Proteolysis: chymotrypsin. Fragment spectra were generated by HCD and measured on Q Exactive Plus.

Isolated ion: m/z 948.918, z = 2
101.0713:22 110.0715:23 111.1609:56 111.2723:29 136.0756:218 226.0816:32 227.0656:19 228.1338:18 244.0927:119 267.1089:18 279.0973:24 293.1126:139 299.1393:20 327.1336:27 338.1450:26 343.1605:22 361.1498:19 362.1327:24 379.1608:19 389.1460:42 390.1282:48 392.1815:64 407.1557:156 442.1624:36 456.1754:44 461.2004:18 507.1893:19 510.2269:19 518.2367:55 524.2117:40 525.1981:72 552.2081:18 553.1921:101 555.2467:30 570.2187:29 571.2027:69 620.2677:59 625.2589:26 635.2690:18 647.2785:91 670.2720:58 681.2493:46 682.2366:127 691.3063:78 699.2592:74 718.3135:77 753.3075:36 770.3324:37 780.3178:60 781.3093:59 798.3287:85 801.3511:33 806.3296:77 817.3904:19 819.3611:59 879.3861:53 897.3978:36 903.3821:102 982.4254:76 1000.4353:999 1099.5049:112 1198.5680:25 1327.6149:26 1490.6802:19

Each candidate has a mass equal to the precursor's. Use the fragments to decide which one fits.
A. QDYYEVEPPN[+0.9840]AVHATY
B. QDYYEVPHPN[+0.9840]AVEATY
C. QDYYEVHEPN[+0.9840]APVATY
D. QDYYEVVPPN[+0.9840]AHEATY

Option: D; peptide: QDYYEVVPPN[+0.9840]AHEATY. Matches (b and y ions) = 9 for A, 9 for B, 9 for C and 15 for D.

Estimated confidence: 99%
Fragment assignments: [(101.07, "a1"), (110.07, "imm H"), (136.08, "imm Y"), (226.08, "b2-H2O"), (227.07, "b2-NH3"), (244.09, "b2"), (267.11, "internal HE"), (279.10, "internal DY"), (293.11, "internal YE"), (299.14, "internal YY-CO"), (327.13, "internal YY"), (338.15, "internal AHE"), (379.16, "a3"), (389.15, "b3-H2O"), (390.13, "b3-NH3"), (392.18, "internal YEV"), (407.16, "b3"), (442.16, "internal DYY"), (456.18, "internal YYE"), (518.24, "internal PPN[+0.9840]AH"), (552.21, "b4-H2O"), (553.19, "b4-NH3"), (555.25, "internal YYEV"), (570.22, "b4"), (571.20, "internal DYYE"), (620.27, "y5"), (647.28, "internal PPN[+0.9840]AHE"), (681.25, "b5-H2O"), (682.24, "b5-NH3"), (691.31, "y6"), (699.26, "b5"), (770.33, "a6"), (780.32, "b6-H2O"), (781.31, "b6-NH3"), (798.33, "b6"), (806.33, "y7"), (879.39, "b7-H2O"), (897.40, "b7"), (903.38, "y8"), (982.43, "y9-H2O"), (1000.44, "y9"), (1099.50, "y10"), (1198.57, "y11"), (1327.61, "y12"), (1490.68, "y13")]